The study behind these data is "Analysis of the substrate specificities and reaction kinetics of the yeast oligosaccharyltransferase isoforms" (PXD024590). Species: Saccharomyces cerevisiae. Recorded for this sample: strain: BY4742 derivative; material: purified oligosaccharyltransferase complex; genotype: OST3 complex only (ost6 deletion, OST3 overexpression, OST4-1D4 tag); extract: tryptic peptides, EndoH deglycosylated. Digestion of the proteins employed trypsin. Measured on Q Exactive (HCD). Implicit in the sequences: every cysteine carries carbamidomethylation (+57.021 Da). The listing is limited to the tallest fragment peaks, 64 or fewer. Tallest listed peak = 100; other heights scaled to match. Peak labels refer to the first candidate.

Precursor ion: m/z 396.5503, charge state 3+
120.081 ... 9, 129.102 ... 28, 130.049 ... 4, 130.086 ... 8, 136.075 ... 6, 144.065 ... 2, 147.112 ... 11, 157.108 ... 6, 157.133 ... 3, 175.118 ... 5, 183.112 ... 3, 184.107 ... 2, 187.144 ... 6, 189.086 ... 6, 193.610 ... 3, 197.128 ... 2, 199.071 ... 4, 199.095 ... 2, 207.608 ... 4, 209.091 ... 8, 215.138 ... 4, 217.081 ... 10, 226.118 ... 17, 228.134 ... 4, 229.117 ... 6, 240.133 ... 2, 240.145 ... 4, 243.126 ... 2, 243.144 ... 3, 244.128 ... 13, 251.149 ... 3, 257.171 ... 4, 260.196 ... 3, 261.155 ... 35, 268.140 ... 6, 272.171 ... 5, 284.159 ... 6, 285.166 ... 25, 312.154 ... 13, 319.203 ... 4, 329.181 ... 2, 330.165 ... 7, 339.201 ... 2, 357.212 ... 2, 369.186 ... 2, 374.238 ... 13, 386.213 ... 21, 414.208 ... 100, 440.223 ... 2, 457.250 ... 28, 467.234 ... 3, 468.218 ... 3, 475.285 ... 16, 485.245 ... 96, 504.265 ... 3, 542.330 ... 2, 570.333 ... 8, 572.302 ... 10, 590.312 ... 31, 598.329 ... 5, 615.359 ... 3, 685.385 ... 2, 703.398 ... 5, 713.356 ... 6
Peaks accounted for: {"y1-H2O": 129.102, "y1-NH3": 130.086, "y1": 147.112, "int(TL-CO)": 187.144, "int(DT-CO)": 189.086, "int(TL-H2O)": 197.128, "int(DT-H2O)": 199.071, "b3-NH3(2+)": 199.095, "b3(2+)": 207.608, "int(TL)": 215.138, "int(DT)": 217.081, "int(LN)": 228.134, "int(ID)": 229.117, "b4(2+)": 243.126, "y2-H2O": 243.144, "y2-NH3": 244.128, "a2": 257.171, "y2": 261.155, "b2-NH3": 268.140, "b2": 285.166, "int(IDT-H2O)": 312.154, "int(TLN)": 329.181, "int(IDT)": 330.165, "y3-NH3": 357.212, "y3": 374.238, "a3": 386.213, "b3": 414.208, "a4": 457.250, "b4-H2O": 467.234, "b4-NH3": 468.218, "y4": 475.285, "b4": 485.245, "a5": 570.333, "y5-H2O": 572.302, "y5": 590.312, "b5": 598.329, "y6-H2O": 685.385, "y6": 703.398, "b6": 713.356}
Sequences that fit:
- RQEAIDTLNK | 0.99
PTMs: none
Calculated monoisotopic mass: 1186.6306 Da
Mass error: -1.3 ppm
Share of listed intensity explained: 83%
Species: Saccharomyces cerevisiae
Observed mass: 1186.629 Da
Residues whose order the peaks leave open: R1-Q2